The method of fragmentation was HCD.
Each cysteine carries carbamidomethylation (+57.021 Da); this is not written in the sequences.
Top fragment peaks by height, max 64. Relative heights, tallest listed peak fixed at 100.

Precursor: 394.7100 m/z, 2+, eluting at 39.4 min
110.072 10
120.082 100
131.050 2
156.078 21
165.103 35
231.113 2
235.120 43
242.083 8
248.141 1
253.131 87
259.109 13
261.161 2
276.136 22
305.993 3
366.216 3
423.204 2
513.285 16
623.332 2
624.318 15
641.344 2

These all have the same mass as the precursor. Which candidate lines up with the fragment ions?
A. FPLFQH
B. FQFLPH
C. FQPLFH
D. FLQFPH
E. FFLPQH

Option B, FQFLPH.

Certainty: almost certain
Identified fragments: {"y(1)": 156.078, "y(2)": 253.131, "y(3)": 366.216, "y(4)": 513.285, "y(5)": 641.344, "b(2)": 276.136, "b(3)": 423.204, "y(2)-18": 235.120, "y(5)-17": 624.318, "b(2)-17": 259.109, "a(2)": 248.141, "internal FL": 261.161, "imm H": 110.072, "imm F": 120.082}